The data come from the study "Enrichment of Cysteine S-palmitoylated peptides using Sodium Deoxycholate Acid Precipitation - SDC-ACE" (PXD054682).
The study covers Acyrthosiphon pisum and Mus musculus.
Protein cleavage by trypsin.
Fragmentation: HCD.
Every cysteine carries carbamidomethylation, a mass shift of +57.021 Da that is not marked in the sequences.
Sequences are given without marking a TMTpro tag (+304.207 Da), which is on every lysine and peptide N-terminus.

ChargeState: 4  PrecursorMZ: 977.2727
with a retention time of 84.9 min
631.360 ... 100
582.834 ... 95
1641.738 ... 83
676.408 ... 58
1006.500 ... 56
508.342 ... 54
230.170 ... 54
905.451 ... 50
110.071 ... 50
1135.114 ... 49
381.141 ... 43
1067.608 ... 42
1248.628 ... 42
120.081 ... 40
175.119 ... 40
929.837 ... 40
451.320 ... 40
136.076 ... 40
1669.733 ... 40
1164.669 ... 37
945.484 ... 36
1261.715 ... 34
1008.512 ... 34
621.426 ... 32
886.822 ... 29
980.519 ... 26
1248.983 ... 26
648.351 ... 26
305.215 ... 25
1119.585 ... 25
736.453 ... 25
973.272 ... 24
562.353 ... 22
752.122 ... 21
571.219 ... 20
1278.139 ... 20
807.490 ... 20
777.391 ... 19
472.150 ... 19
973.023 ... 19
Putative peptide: SKEGLLDVEKLECEDELTGAEISCLR
Estimated confidence: probable
Modified residues: only the fixed ones
Elemental formula: C148[13C]21H284N36[15N]6O57S2
Share of listed intensity explained: 33%
Bond coverage: 10 of 25
Taxon: Mus musculus
Order not shown by the fragments: S1-L5, L6-D7, V8-E12, C13-D15, G19-A20, I22-L25
Fragment matches:
631.360 ... 100 [unassigned]
582.834 ... 95 [unassigned]
1641.738 ... 83 [unassigned]
676.408 ... 58 [b7++]
1006.500 ... 56 [y9+]
508.342 ... 54 [unassigned]
230.170 ... 54 [unassigned]
905.451 ... 50 [y8+]
110.071 ... 50 [unassigned]
1135.114 ... 49 [unassigned]
381.141 ... 43 [unassigned]
1067.608 ... 42 [unassigned]
1248.628 ... 42 [y11+]
120.081 ... 40 [unassigned]
175.119 ... 40 [y1+]
929.837 ... 40 [b16+++]
451.320 ... 40 [unassigned]
136.076 ... 40 [unassigned]
1669.733 ... 40 [unassigned]
1164.669 ... 37 [unassigned]
945.484 ... 36 [unassigned]
1261.715 ... 34 [unassigned]
1008.512 ... 34 [unassigned]
621.426 ... 32 [unassigned]
886.822 ... 29 [b15+++]
980.519 ... 26 [unassigned]
1248.983 ... 26 [unassigned]
648.351 ... 26 [y5+]
305.215 ... 25 [whole tag]
1119.585 ... 25 [y10+]
736.453 ... 25 [unassigned]
973.272 ... 24 [p-NH3++++ 13C]
562.353 ... 22 [b5++]
752.122 ... 21 [b12+++]
571.219 ... 20 [unassigned]
1278.139 ... 20 [y19++]
807.490 ... 20 [unassigned]
777.391 ... 19 [y6+]
472.150 ... 19 [unassigned]
973.023 ... 19 [p-NH3++++]